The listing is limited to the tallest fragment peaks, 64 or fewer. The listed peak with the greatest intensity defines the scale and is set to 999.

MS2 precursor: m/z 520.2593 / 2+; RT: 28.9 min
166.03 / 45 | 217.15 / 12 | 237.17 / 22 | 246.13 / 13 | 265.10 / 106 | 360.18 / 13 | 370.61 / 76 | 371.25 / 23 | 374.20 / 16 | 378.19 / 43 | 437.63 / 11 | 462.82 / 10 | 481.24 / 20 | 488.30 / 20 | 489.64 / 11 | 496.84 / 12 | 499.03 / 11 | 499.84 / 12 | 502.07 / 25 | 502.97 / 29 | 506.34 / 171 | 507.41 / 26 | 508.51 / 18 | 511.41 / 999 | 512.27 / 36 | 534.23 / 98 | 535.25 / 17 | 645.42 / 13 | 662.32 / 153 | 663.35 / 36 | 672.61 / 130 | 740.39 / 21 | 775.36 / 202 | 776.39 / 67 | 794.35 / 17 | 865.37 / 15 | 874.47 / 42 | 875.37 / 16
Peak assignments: [(246.13, "y2"), (374.20, "y3"), (534.23, "y4"), (662.32, "y5"), (775.36, "y6"), (874.47, "y7"), (166.03, "b1"), (265.10, "b2"), (378.19, "b3"), (506.34, "b4"), (794.35, "b6"), (865.37, "b7"), (488.30, "b4-18"), (237.17, "a2"), (511.41, "parent-18^2+"), (507.41, "b4 isotope"), (535.25, "y4 isotope"), (663.35, "y5 isotope"), (875.37, "y7 isotope")]
Top hit: [+27.9949]-HVLQC[+57.0215]QAR
Estimated confidence: 0.90
Modified residues: formylation on the N-terminus and carbamidomethylation on C5
Molecular formula: C42H70N16O13S
Precursor mass error: +1.1 ppm
Explained intensity: 79%
Bond coverage: 7 of 7
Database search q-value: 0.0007
Organism: Homo sapiens

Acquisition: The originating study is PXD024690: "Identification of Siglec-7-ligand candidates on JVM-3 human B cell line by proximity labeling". Sampled organism(s): Homo sapiens. Sample conditions: strain: JVM-3; material: cells; treatment: Siglec-7-Fc bait; extract: streptavidin pull-down of proximity-biotinylated proteins. Proteolytic enzyme: trypsin. Spectra were acquired by CID fragmentation; the instrument was LTQ Orbitrap Elite. Expect fragment mass errors of up to 0.5 m/z.